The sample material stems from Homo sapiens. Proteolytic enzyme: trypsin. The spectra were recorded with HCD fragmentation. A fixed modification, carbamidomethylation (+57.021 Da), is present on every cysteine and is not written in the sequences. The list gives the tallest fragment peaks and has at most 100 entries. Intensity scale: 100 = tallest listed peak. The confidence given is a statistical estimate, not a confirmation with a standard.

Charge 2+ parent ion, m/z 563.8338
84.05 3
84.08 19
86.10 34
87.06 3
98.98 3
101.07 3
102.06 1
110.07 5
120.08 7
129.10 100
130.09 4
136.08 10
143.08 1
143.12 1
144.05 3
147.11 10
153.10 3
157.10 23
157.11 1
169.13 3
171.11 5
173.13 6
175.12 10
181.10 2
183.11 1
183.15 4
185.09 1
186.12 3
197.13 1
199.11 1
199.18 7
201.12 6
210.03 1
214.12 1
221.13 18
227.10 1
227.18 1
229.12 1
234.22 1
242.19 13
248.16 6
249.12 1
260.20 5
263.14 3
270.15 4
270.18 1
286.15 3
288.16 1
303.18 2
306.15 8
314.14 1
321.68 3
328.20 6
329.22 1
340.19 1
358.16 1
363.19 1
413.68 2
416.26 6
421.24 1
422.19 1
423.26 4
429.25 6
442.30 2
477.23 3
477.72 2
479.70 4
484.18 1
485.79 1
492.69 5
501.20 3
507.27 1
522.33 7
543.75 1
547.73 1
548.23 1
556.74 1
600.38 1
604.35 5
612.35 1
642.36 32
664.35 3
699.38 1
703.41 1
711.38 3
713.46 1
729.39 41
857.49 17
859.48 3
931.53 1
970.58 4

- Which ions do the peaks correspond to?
  175.12: y1
303.18: y2
416.26: y3
642.36: y5
321.68: y5(2+)
729.39: y6
857.49: y7
429.25: y7(2+)
970.58: y8
485.79: y8(2+)
157.10: b1
270.18: b2
157.11: y1-H2O
286.15: y2-NH3
711.38: y6-H2O
129.10: a1
242.19: a2
185.09: internal SP
199.11: internal PE-CO
227.10: internal PE
314.14: internal SPE
329.22: internal LKS
340.19: internal PEI
84.05: imm. E-H2O
84.08: imm. K-NH3
86.10: imm. L/I
101.07: imm. Q
102.06: imm. E

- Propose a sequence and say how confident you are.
  - (+43.01)-ILKSPEIQR - firm, 99%

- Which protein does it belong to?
  Large ribosomal subunit protein uL4 (RPL4, P36578), residues 292 to 300.

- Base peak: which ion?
  The peak at m/z 129.10 belongs to a1, i.e. the first residue (I), charge 1+, minus CO.

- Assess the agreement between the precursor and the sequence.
  Theory gives m/z 563.8326; the error is then +2.2 ppm.